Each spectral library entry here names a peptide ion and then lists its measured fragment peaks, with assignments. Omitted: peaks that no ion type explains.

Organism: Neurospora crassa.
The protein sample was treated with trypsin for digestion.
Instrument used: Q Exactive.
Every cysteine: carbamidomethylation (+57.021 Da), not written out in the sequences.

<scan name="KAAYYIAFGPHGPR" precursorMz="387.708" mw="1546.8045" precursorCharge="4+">
<Mz>136.08 120.08 620.33 329.19 175.12 191.12 310.67 384.20 233.63 434.24 466.25 563.31 597.30 282.16 419.72 110.07 549.28 767.40 271.18 569.31 127.09 253.17 235.12 272.17 157.13 406.24 219.11 838.43 292.14 312.17 185.13 182.13 349.16 200.14 183.11 205.10 254.15 416.23 155.08 276.14 398.17 158.09 195.09 449.23 306.14 172.15 101.11 112.09</Mz>
<intensity>1.000 0.671 0.448 0.371 0.322 0.300 0.289 0.274 0.274 0.240 0.212 0.203 0.186 0.175 0.170 0.164 0.104 0.101 0.101 0.094 0.092 0.085 0.080 0.077 0.074 0.073 0.062 0.061 0.053 0.044 0.043 0.043 0.041 0.039 0.025 0.024 0.023 0.023 0.022 0.021 0.020 0.019 0.019 0.019 0.017 0.017 0.017 0.017</intensity>
<ion>"imm Y" "imm F" "y_6" "y_3" "y_1" "AF-28 internal" "y_6^2" "y_7^2" "y_4^2" "b_4" "y_4" "y_5" "b_5" "y_5^2" "y_8^2" "imm H" "y_10-17^2" "y_7" "b_3" "a_5" "b_3-18^2" "b_3-18" "PH internal" "y_2" "IA-28 internal" "a_4" "AF internal" "y_8" "GPH internal" "y_3-17" "IA internal" "b_2-18" "GPHG internal" "b_2" "b_2-17" "FG internal" "b_3-17" "b_4-18" "GP internal" "AFG internal" "AYY internal" "y_1-17" "HG internal" "y_4-17" "AAY internal" "a_2" "a_1" "imm R-17"</ion>
</scan>
Match probability: 99%

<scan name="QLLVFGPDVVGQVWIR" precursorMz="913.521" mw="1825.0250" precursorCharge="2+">
<Mz>355.23 242.15 214.15 1225.67 1372.74 338.21 337.22 1168.65 956.57 224.14 758.43 857.50 120.08 175.12 227.18 436.29 101.07 1471.81 474.28 225.12 213.09 185.16 213.16 270.11 285.16 437.28 312.16 199.18 454.30 228.13 186.09 327.24 288.20 1071.60 369.18 573.35 159.09 326.24 219.15 247.14 471.24 457.26 1584.89 1054.56 701.41 401.22 596.30 417.18 158.09 1355.71</Mz>
<intensity>1.000 0.833 0.646 0.643 0.553 0.394 0.376 0.359 0.357 0.354 0.323 0.287 0.275 0.248 0.163 0.161 0.152 0.152 0.132 0.127 0.114 0.101 0.100 0.098 0.091 0.091 0.085 0.077 0.076 0.070 0.067 0.064 0.063 0.063 0.062 0.060 0.055 0.054 0.053 0.052 0.051 0.050 0.049 0.041 0.038 0.038 0.037 0.037 0.037 0.031</intensity>
<ion>"b_3" "b_2" "a_2" "y_11" "y_12" "b_3-17" "b_3-18" "y_10" "y_8" "b_2-18" "y_6" "y_7" "imm F" "y_1" "LL internal" "b_4-18" "a_1" "y_13" "y_3" "b_2-17" "PD internal" "LV-28 internal" "LV internal" "GPD internal" "VGQ internal" "b_4-17" "PDV internal" "LL-28 internal" "b_4" "QV internal" "GQ internal" "a_3" "y_2" "y_9" "GPDV internal" "y_4" "imm W" "LLV internal" "VF-28 internal" "VF internal" "GQVW internal" "y_3-17" "y_14" "y_9-17" "y_5" "VFGP internal" "PDVVGQ internal" "FGPD internal" "y_1-17" "y_12-17"</ion>
</scan>
Match probability: 99%

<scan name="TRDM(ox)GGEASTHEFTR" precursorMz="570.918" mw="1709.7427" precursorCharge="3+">
<Mz>110.07 175.12 552.28 345.17 423.23 689.33 699.30 763.30 102.06 877.42 112.09 549.59 158.09 120.08 267.11 770.34 634.27 790.38 276.17 239.11 157.11 534.27 903.35 857.37</Mz>
<intensity>1.000 0.651 0.540 0.427 0.298 0.294 0.206 0.202 0.173 0.156 0.137 0.087 0.086 0.081 0.074 0.067 0.064 0.063 0.061 0.060 0.055 0.054 0.051 0.044</intensity>
<ion>"imm H" "y_1" "y_4" "y_5^2" "y_3" "y_5" "b_7-64" "b_7" "imm E" "y_7" "imm R-17" "p-64^3" "y_1-17" "imm F" "HE internal" "b_8-64" "b_6" "y_6" "y_2" "TH internal" "y_1-18" "y_4-18" "b_9-18" "b_9-64"</ion>
</scan>
Match probability: 99%

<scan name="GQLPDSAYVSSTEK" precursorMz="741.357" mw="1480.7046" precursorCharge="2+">
<Mz>186.09 169.06 129.10 147.11 1183.54 551.26 258.14 813.40 136.08 650.33 130.09 971.46 633.28 1086.49 300.12 299.17 276.15 158.09 534.22 102.06 592.28 371.16 322.14 533.26 464.24 884.43 282.11</Mz>
<intensity>1.000 0.345 0.257 0.211 0.195 0.182 0.129 0.127 0.120 0.118 0.112 0.105 0.094 0.089 0.075 0.071 0.071 0.069 0.041 0.040 0.040 0.029 0.024 0.022 0.020 0.020 0.020</intensity>
<ion>"b_2" "b_2-17" "y_1-18" "y_1" "y_11" "y_5" "y_2-18" "y_7" "imm Y" "y_6" "y_1-17" "y_9" "PDSAYV internal" "y_10" "PDS internal" "b_3" "y_2" "a_2" "PDSAY internal" "imm E" "y_11^2" "PDSA internal" "SAY internal" "y_5-18" "y_4" "y_8" "PDS-18 internal"</ion>
</scan>
Match probability: 99%

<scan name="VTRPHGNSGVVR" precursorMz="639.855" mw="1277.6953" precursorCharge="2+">
<Mz>922.49 175.12 357.23 631.35 688.38 453.73 1076.60 461.75 444.73 630.85 112.09 531.28 977.53 503.27 1005.52 1104.59 413.22 906.46 825.43 257.16 329.23 235.12 158.09 452.74 173.13 905.47 539.80 581.81 591.34 157.11 201.12 274.19 904.47 552.80 110.07 381.70 207.12 430.28 517.31 1061.56 425.22 590.32 988.50 340.20 762.40 244.13 339.21 889.43 183.11 745.37 614.33 563.34 1162.61 648.36 226.12 416.22 574.31 878.46 199.15</Mz>
<intensity>1.000 0.742 0.525 0.468 0.308 0.273 0.252 0.234 0.217 0.208 0.180 0.158 0.157 0.155 0.152 0.148 0.145 0.137 0.128 0.127 0.114 0.103 0.090 0.086 0.086 0.074 0.072 0.071 0.070 0.066 0.060 0.055 0.053 0.053 0.051 0.051 0.050 0.047 0.046 0.042 0.041 0.041 0.040 0.039 0.035 0.033 0.030 0.028 0.027 0.026 0.026 0.025 0.014 0.014 0.014 0.013 0.012 0.012 0.011</intensity>
<ion>"y_9" "y_1" "b_3" "y_6" "y_7" "b_9^2" "a_11" "y_9^2" "b_9-18^2" "p-18^2" "imm R-17" "y_10-17^2" "a_10" "b_10^2" "b_10" "b_11" "y_8^2" "b_9" "y_8" "y_2-17" "a_3" "PH internal" "y_1-17" "y_9-18^2" "a_2" "y_9-17" "y_10^2" "y_11-17^2" "b_5" "y_1-18" "b_2" "y_2" "y_9-18" "b_11^2" "imm H" "b_7^2" "PH-28 internal" "y_4" "y_5" "y_10-17" "b_8^2" "y_11^2" "b_10-17" "b_3-17" "b_7" "SGV internal" "b_3-18" "b_9-17" "b_2-18" "b_7-17" "y_6-17" "a_5" "y_11-17" "b_6" "SGV-18 internal" "b_8-18^2" "b_5-17" "a_9" "VV internal"</ion>
</scan>
Match probability: 99%

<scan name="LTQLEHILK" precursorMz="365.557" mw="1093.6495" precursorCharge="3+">
<Mz>129.10 110.07 380.19 147.11 130.09 187.14 260.20 432.25 752.47 493.28 197.13 510.34 362.18 639.38 101.07 215.14 373.28 102.06 353.18 431.76 242.19</Mz>
<intensity>1.000 0.948 0.933 0.813 0.660 0.627 0.417 0.273 0.250 0.232 0.230 0.227 0.203 0.191 0.163 0.156 0.134 0.071 0.055 0.052 0.036</intensity>
<ion>"y_1-18" "imm H" "LEH internal" "y_1" "y_1-17" "y_3^2" "y_2" "y_7-17^2" "y_6" "LEHI internal" "b_2-18" "y_4" "LEH-18 internal" "y_5" "imm Q" "b_2" "y_3" "imm E" "b_6-17^2" "y_7-18^2" "y_2-18"</ion>
</scan>
Match probability: 99%